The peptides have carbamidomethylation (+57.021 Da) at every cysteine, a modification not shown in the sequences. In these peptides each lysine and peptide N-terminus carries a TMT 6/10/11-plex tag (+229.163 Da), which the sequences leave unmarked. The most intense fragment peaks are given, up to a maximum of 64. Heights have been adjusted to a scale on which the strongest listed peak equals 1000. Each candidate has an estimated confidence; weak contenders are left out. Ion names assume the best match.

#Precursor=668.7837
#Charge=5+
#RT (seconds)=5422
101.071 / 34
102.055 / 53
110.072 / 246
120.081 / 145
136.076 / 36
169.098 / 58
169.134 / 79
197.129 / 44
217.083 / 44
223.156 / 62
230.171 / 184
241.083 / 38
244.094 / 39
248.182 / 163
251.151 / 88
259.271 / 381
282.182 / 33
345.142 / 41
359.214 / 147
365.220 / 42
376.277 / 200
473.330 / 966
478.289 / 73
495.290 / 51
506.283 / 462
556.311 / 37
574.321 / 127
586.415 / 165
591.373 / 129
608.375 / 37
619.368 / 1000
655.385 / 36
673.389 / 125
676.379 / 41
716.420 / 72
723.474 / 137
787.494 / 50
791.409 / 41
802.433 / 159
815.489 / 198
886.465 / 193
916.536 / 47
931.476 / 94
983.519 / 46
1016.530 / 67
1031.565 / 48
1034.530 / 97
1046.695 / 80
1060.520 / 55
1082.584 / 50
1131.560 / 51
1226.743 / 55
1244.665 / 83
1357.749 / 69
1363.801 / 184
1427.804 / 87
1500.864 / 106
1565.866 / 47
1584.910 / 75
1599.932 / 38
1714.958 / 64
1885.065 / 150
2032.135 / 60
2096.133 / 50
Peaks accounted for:
376.277	y(1) +K
473.330	y(2) +P
586.415	y(3) +L
723.474	y(4) +H
1046.695	y(7) +PLI
1584.910	y(12)
359.214	b(1) +E
506.283	b(2) +F
619.368	b(3) +L
716.420	b(4) +P
815.489	b(5) +V
916.536	b(6) +T
1031.565	b(7) +D
478.289	a(2)
591.373	a(3)
787.494	a(5)
169.098	internal PA
169.134	internal PV-CO
197.129	internal PV
217.083	internal TD
223.156	internal LH-CO
244.094	internal DQ
251.151	internal LH
282.182	internal PAL
345.142	internal TDQ
101.071	imm(Q)
102.055	imm(E)
110.072	imm(H)
120.081	imm(F)
230.171	whole tag
Candidate peptides: {"EFLPVTDQTPALTLHEGNTPLIHLPK": "90%"}
Mods: only the fixed ones; Monoisotopic mass: 3338.8644 Da; Mass error: +5.3 ppm; Intensity explained: 63%; Bond coverage: 13 of 25; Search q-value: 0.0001; Protein: Threonine synthase (thrC, P04990); Protein positions: 11-36

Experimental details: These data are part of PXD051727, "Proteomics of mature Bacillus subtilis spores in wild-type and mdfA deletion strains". Sample origin: Bacillus subtilis PY79. Sample conditions: strain: PY79; material: mature spores; extract: high pH reversed-phase peptide fraction; fraction: 6. Proteolytic enzyme: trypsin. Tandem mass spectra were obtained on Orbitrap Fusion.